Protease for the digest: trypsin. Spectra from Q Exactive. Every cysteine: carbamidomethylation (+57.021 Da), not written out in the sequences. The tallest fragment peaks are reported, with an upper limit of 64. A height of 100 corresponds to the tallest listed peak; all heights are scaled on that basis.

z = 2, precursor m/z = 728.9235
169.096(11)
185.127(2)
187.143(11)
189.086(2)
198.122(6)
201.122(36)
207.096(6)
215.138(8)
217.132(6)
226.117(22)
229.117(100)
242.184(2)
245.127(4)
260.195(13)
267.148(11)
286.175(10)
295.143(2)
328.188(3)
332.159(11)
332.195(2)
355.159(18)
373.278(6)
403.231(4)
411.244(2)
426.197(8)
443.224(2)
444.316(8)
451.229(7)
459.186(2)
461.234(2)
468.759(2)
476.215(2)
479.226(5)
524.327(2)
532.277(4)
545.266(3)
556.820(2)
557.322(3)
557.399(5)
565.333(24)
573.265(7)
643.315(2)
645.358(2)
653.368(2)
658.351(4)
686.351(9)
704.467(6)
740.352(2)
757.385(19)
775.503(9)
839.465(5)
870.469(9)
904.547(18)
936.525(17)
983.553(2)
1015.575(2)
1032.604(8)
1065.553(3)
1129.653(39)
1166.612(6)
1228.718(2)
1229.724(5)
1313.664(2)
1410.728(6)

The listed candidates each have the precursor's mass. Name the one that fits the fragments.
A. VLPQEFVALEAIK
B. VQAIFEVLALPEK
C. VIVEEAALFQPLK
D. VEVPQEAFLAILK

Candidate D: VEVPQEAFLAILK.

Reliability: 99%
Fragment matches:
185.127,int(LA)
198.122,int(PQ-CO)
201.122,a2
226.117,int(PQ)
229.117,b2
242.184,y2-H2O
260.195,y2
328.188,b3
332.195,int(AFL)
355.159,int(PQE)
373.278,y3
403.231,int(AFLA)
426.197,int(PQEA)
444.316,y4
461.234,int(EAFL)
476.215,int(QEAF)
556.820,y10-NH3++
557.399,y5
565.333,y10++
573.265,int(PQEAF)
686.351,int(PQEAFL)
704.467,y6
775.503,y7
904.547,y8
1015.575,y9-NH3
1032.604,y9
1129.653,y10
1228.718,y11